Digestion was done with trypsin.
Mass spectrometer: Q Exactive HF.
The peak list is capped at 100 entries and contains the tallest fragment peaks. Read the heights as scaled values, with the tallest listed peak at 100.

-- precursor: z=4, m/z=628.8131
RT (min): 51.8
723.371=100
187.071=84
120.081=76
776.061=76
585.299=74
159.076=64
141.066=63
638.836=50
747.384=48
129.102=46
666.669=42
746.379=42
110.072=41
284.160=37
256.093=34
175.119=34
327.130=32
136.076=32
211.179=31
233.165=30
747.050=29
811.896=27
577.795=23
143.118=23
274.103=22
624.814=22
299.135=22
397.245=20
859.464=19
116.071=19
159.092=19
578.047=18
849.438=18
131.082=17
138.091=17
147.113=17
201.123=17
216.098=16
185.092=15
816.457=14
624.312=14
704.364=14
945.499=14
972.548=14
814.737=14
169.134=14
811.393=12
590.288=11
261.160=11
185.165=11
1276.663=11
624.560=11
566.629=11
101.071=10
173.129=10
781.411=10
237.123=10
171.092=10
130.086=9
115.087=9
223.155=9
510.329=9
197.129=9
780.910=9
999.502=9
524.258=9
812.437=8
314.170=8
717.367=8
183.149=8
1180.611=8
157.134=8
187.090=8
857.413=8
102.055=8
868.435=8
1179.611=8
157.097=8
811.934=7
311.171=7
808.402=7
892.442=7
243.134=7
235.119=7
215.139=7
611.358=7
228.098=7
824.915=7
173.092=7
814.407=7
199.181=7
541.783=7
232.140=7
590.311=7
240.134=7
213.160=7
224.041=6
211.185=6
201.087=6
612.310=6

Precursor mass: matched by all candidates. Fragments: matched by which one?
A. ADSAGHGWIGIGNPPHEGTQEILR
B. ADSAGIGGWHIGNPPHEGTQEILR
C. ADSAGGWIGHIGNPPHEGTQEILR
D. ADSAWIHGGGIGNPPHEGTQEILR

The answer is B. The b and y ions that match come to 16 for A, 20 for B, 18 for C and 15 for D.

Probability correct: 99%
Explained peaks: 175.119 (y1 +R) | 816.457 (y7) | 945.499 (y8 +E) | 541.783 (y9^2+ +H) | 1179.611 (y10 +P) | 590.311 (y10^2+) | 1276.663 (y11 +P) | 638.836 (y11^2+) | 780.910 (y14^2+ +IGN) | 849.438 (y15^2+ +H) | 566.629 (y15^3+) | 999.502 (y18^2+ +GGW) | 666.669 (y18^3+) | 704.364 (y19^3+ +I) | 723.371 (y20^3+ +G) | 747.050 (y21^3+ +A) | 776.061 (y22^3+ +S) | 814.407 (y23^3+ +D) | 187.071 (b2 +AD) | 274.103 (b3 +S) | 256.093 (b3-H2O) | 327.130 (b4-H2O) | 524.258 (b11-H2O^2+) | 159.076 (a2) | 624.312 (precursor-H2O^4+) | 624.560 (precursor-NH3^4+) | 215.139 (internal EI-CO) | 216.098 (internal SAG) | 235.119 (internal PH) | 243.134 (internal EI) | 101.071 (immonium Q) | 102.055 (immonium E) | 110.072 (immonium H) | 159.092 (immonium W) | 624.814 (precursor-NH3^4+ iso1) | 747.384 (y21^3+ iso1) | 781.411 (y14^2+ iso1) | 814.737 (y23^3+ iso1) | 1180.611 (y10 iso1)